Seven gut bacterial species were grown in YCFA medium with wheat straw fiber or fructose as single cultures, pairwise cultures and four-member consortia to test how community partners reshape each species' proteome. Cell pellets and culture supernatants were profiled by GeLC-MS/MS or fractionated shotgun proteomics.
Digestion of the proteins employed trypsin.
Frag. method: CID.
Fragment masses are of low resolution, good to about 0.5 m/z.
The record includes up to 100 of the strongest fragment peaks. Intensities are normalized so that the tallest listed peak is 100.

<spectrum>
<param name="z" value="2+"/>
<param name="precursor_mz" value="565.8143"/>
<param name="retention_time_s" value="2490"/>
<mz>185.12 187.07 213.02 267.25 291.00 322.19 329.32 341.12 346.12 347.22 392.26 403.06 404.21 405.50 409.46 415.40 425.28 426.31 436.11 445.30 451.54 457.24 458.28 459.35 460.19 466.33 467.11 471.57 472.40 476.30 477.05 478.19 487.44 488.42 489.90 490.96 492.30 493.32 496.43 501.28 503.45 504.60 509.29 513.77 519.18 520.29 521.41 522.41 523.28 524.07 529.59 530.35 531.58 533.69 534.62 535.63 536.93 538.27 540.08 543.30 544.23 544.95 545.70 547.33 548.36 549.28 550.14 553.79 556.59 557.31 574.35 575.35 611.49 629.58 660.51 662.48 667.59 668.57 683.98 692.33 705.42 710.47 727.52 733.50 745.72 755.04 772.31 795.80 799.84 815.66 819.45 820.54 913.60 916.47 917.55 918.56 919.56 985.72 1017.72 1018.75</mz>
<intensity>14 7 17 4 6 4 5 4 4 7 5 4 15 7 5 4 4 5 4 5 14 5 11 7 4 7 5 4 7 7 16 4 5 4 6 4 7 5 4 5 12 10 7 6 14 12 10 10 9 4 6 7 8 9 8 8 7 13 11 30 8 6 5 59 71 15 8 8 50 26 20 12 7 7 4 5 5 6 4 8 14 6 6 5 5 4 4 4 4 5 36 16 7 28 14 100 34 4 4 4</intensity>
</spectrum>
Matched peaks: 185.12 a2 | 347.22 y3 | 404.21 y4 | 426.31 b4 | 503.45 y5 | 556.59 parent-H2O++ | 574.35 y6 | 705.42 y7 | 710.47 b7-NH3 | 727.52 b7 | 819.45 y8 | 820.54 y8 isotope | 913.60 b9 | 918.56 y9 | 919.56 y9 isotope
Sequences that fit:
1. IVVNMAVGEAK (confidence 99%)
Modified residues: none
Calculated monoisotopic mass: 1129.6165 Da
Error: -2.2 ppm
Intensity explained: 31%
Backbone bonds with an ion: 8 of 10
Protein match: Large ribosomal subunit protein uL5 (rplE, A0A1M5ZT11)
Position in protein: 34-44